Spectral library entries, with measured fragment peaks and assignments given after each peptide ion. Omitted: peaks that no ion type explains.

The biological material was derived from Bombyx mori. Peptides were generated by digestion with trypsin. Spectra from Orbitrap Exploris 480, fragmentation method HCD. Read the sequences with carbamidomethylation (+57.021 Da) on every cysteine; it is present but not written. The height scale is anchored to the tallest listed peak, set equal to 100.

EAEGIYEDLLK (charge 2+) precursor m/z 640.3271
(136.076 100) (imm Y)
(147.113 55) (y1)
(173.092 32) (a2)
(183.077 22) (b2-18)
(201.087 15) (b2)
(260.197 15) (y2)
(780.415 50) (y6)
(950.520 19) (y8)
Confidence in the match: confident

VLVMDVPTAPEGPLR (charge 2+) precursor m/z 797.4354
(169.098 3) (int(AP))
(175.119 6) (y1)
(185.165 21) (a2)
(203.122 4) (int(VM-28))
(213.160 42) (b2)
(231.116 3) (int(VM))
(247.075 4) (int(MD))
(312.229 15) (b3)
(346.143 21) (int(VMD))
(397.207 5) (int(EGPL))
(442.279 9) (y4)
(445.212 7) (int(VMDV))
(459.228 7) (int(LVMD))
(469.264 3) (y9^2)
(530.302 4) (a5)
(558.297 12) (b5)
(668.375 12) (y6)
(739.410 3) (y7)
(840.463 5) (y8)
(937.512 100) (y9)
(1036.581 13) (y10)
(1151.608 14) (y11)
(1282.648 14) (y12)
(1381.723 5) (y13)
Confidence in the match: confident

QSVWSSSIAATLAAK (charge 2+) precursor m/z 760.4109
(159.092 100) (imm W)
(198.088 20) (b2-18)
(201.123 13) (y2-17)
(216.097 28) (b2)
(218.149 12) (y2)
(297.156 31) (b3-18)
(315.168 29) (b3)
(574.363 12) (y6)
(645.389 12) (y7)
(751.411 15) (prec-18^2)
(932.545 20) (y10)
(1019.574 38) (y11)
(1205.650 32) (y12)
Confidence in the match: confident

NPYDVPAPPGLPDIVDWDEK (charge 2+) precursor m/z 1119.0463
(159.093 5) (imm W)
(169.098 7) (int(PA))
(184.109 10) (a2)
(212.103 19) (b2)
(233.130 7) (int(PY-28))
(258.146 7) (y2-18)
(261.125 7) (int(PY))
(268.166 4) (int(VPA))
(276.156 9) (y2)
(279.098 7) (int(YD))
(357.155 11) (b3-18)
(358.137 8) (b3-17)
(365.220 9) (int(VPAP))
(375.168 22) (b3)
(376.151 40) (int(PYD))
(391.183 5) (y3)
(472.183 9) (b4-18)
(473.167 25) (b4-17)
(475.220 12) (int(PYDV))
(490.194 100) (b4)
(533.309 9) (int(PAPPGL))
(561.267 22) (a5)
(571.254 5) (b5-18)
(572.236 27) (b5-17)
(577.271 14) (y4)
(589.262 41) (b5)
(692.282 11) (y5)
(740.870 25) (y13^2)
(741.370 26) (y13^2 iso1)
(757.359 5) (b7)
(791.356 9) (y6)
(1116.527 37) (y9)
(1286.620 15) (y11)
(1383.685 17) (y12)
(1462.734 8) (y13-18)
(1480.736 87) (y13)
(1551.777 7) (y14)
(1648.832 52) (y15)
(1747.894 4) (y16)
Confidence in the match: confident

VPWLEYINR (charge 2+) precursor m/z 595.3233
(136.076 100) (imm Y)
(159.092 72) (imm W)
(169.134 42) (a2)
(175.119 56) (y1)
(197.129 33) (b2)
(272.136 11) (y2-17)
(289.162 17) (y2)
(397.224 11) (int(PWL))
(565.310 31) (y4)
(694.354 42) (y5)
(807.438 65) (y6)
(993.515 25) (y7)
Confidence in the match: confident